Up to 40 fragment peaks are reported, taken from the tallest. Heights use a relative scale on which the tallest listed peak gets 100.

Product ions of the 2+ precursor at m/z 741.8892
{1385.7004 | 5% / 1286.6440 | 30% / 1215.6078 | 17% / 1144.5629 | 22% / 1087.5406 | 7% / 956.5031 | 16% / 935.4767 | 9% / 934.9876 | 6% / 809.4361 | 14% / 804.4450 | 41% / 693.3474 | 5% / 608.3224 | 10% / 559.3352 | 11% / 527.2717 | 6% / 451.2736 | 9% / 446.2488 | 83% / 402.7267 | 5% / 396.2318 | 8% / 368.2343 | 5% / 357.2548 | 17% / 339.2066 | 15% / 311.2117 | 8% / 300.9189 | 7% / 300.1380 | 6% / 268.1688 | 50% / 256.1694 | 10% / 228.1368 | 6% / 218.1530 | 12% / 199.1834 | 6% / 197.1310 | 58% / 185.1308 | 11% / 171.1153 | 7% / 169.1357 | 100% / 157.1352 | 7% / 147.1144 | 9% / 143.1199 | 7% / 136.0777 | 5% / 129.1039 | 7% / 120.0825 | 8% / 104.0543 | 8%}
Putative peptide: PVAAGMFSYLPMAK - very strong, 99%
PTMs: none
Mass error: +15.3 ppm
Precursor neutral mass: 1481.764 Da
Residues the ladder does not order: S8-Y9, P11-M12
Explained peaks:
M immonium	104.0543
F immonium	120.0825
y1-H2O	129.1039
Y immonium	136.0777
VA-CO internal	143.1199
y1	147.1144
a2	169.1357
VA internal	171.1153
b2	197.1310
y2	218.1530
b3	268.1688
a4	311.2117
b4	339.2066
a5	368.2343
b5	396.2318
y4	446.2488
b6	527.2717
y5	559.3352
y7	809.4361
y8	956.5031
y9	1087.5406
y10	1144.5629
y11	1215.6078
y12	1286.6440
y13	1385.7004

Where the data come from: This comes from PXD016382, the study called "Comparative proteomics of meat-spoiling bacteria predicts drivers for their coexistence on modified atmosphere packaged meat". Experimental condition: material: bacterial cells; medium: meat simulation medium; time: exponential growth phase. The digestion used trypsin. Spectra from Q Exactive HF-X, fragmentation method HCD.